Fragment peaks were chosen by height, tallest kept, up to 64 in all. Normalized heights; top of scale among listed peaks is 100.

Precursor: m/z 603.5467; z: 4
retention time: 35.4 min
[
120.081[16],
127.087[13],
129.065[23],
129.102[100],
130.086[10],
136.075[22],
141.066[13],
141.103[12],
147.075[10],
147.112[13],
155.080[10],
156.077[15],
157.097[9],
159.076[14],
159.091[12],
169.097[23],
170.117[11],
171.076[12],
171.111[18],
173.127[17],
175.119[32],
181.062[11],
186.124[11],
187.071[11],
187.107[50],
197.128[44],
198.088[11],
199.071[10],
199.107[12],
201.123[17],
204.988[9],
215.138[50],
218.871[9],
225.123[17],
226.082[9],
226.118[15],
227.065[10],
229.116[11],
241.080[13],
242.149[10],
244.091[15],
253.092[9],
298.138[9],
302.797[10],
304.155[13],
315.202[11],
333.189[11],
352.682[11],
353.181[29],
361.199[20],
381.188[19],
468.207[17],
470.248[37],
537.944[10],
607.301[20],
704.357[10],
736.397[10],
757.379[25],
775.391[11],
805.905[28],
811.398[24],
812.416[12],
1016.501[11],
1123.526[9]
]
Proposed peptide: ELQDVESPPQRVEEAPHHTGR - highly likely
PTMs: none | Formula: C101H159N33O36 | Order not shown by the fragments: E1-S7, P9-Q10, R11-E14, T19-G20
Peak assignments:
  175.119 y1
  333.189 y3
  470.248 y4
  607.301 y5
  304.155 y5^2+
  704.357 y6
  352.682 y6^2+
  775.391 y7
  757.379 y13^2+
  805.905 y14^2+
  1123.526 b10
  225.123 b2-H2O
  353.181 b3-H2O
  468.207 b4-H2O
  215.138 a2
  298.138 int(EAP)

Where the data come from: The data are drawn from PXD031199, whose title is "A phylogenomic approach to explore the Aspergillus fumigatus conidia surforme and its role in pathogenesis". The peptides result from digestion with trypsin. Mass spectrometer used: Q Exactive HF.